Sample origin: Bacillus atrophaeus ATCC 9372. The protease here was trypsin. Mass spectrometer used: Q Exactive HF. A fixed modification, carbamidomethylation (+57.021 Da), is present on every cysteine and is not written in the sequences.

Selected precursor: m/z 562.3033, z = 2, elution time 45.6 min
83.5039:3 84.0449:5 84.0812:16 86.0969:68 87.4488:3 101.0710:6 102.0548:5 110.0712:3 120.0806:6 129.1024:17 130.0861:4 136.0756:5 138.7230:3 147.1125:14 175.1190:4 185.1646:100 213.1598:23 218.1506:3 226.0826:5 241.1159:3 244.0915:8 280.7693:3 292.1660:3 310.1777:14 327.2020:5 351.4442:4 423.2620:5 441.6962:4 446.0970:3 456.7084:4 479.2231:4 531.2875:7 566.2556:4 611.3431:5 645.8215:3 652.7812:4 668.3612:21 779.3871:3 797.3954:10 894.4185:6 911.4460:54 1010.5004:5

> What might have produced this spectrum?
{"LVNEGSTIYK": 0.99}

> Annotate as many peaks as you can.
84.0449 imm E-H2O; 84.0812 imm K-NH3; 86.0969 imm L/I; 102.0548 imm E; 129.1024 y1-H2O; 130.0861 y1-NH3; 136.0756 imm Y; 147.1125 y1; 185.1646 a2; 213.1598 b2; 226.0826 int. NE-H2O; 244.0915 int. NE; 292.1660 y2-H2O; 310.1777 y2; 327.2020 b3; 423.2620 y3; 611.3431 y5; 668.3612 y6; 779.3871 y7-H2O; 797.3954 y7; 894.4185 y8-NH3; 911.4460 y8; 1010.5004 y9